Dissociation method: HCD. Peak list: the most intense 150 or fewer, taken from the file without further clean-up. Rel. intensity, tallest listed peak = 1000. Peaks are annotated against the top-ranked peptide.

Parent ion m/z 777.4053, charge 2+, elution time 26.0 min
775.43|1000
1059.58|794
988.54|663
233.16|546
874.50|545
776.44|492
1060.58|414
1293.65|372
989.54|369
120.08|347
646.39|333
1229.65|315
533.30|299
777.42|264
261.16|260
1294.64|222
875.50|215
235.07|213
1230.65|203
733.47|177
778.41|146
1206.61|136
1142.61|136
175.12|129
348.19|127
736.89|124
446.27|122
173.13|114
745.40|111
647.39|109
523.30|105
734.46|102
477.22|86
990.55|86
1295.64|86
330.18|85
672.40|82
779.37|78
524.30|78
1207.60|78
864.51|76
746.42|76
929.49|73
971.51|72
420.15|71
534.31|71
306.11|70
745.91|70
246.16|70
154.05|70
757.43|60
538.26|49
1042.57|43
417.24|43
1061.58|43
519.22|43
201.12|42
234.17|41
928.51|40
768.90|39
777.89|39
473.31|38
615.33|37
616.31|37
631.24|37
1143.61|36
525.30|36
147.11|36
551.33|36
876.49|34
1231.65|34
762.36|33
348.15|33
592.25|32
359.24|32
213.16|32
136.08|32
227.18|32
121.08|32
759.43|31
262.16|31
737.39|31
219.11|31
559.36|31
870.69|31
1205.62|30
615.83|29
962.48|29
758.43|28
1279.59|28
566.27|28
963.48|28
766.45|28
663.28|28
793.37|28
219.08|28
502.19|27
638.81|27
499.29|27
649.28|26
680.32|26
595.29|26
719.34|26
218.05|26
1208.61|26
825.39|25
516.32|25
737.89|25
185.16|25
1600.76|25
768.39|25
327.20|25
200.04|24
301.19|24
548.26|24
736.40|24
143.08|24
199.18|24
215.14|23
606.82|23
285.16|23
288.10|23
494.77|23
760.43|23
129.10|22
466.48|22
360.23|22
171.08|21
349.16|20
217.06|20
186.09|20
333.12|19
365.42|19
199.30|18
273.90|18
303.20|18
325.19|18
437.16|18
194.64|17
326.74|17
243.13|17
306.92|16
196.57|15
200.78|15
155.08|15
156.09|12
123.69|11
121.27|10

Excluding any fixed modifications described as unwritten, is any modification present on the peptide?
Yes. To be listed: oxidation on M4.

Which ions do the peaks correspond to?
175.12 -> y1; 246.16 -> y2; 359.24 -> y3; 446.27 -> y4; 533.30 -> y5; 646.39 -> y6; 775.43 -> y7; 874.50 -> y8; 988.54 -> y9; 1059.58 -> y10; 1206.61 -> y11; 1293.65 -> y12; 261.16 -> b2; 348.19 -> b3; 566.27 -> b5; 779.37 -> b7; 971.51 -> y9-NH3; 1142.61 -> y11-CH4SO; 595.29 -> y11-NH3^2; 1229.65 -> y12-CH4SO; 638.81 -> y12-NH3^2; 330.18 -> b3-H2O; 477.22 -> b4-H2O; 616.31 -> b6-CH4SO; 663.28 -> b6-NH3; 233.16 -> a2; 768.39 -> p-H2O^2; 768.90 -> p-NH3^2; 173.13 -> internal LS-CO; 186.09 -> internal AN; 201.12 -> internal LS; 215.14 -> internal EL-CO; 217.06 -> internal SM[+15.9949]-H2O; 219.08 -> internal M[+15.9949]A; 235.07 -> internal SM[+15.9949]; 243.13 -> internal EL; 288.10 -> internal SM[+15.9949]A-H2O; 306.11 -> internal SM[+15.9949]A; 333.12 -> internal M[+15.9949]AN; 420.15 -> internal SM[+15.9949]AN; 120.08 -> imm(F); 121.08 -> imm(F) 13C; 234.17 -> a2 13C; 262.16 -> b2 13C; 534.31 -> y5 13C; 647.39 -> y6 13C; 776.44 -> y7 13C; 875.50 -> y8 13C; 989.54 -> y9 13C; 1060.58 -> y10 13C; 1061.58 -> y10 13C2; 1143.61 -> y11-CH4SO 13C; 1230.65 -> y12-CH4SO 13C; 1231.65 -> y12-CH4SO 13C2; 1294.64 -> y12 13C; 1295.64 -> y12 13C2

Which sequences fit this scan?
FLSM[+15.9949]ANVELSSLAR
Probability: 99%

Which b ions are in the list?
b2, b3, b5 and b7.

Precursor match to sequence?
Calc. m/z 777.4032, error +2.6 ppm.